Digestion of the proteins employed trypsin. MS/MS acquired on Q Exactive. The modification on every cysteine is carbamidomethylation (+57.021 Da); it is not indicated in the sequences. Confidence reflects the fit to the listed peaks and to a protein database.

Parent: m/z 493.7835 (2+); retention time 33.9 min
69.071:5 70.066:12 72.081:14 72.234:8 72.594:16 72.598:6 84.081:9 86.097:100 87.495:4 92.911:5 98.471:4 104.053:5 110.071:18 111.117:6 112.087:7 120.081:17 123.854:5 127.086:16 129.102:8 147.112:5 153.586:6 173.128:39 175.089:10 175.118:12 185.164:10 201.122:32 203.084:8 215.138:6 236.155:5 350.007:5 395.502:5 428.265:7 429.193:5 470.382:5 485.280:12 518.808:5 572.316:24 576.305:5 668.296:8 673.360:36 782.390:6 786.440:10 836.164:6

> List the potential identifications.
{"SLITSGPVGR": "99%"}

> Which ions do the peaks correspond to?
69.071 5 unknown
70.066 12 immonium P
72.081 14 immonium V
72.234 8 unknown
72.594 16 unknown
72.598 6 unknown
84.081 9 unknown
86.097 100 immonium L/I
87.495 4 unknown
92.911 5 unknown
98.471 4 unknown
104.053 5 unknown
110.071 18 unknown
111.117 6 unknown
112.087 7 immonium R-NH3
120.081 17 unknown
123.854 5 unknown
127.086 16 unknown
129.102 8 unknown
147.112 5 unknown
153.586 6 unknown
173.128 39 a2
175.089 10 unknown
175.118 12 y1
185.164 10 unknown
201.122 32 b2
203.084 8 unknown
215.138 6 IT internal
236.155 5 unknown
350.007 5 unknown
395.502 5 unknown
428.265 7 y4
429.193 5 unknown
470.382 5 unknown
485.280 12 y5
518.808 5 unknown
572.316 24 y6
576.305 5 unknown
668.296 8 unknown
673.360 36 y7
782.390 6 unknown
786.440 10 y8
836.164 6 unknown

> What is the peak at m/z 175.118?
The annotation at m/z 175.118 is y1, which stands for the last residue (R), charge 1+.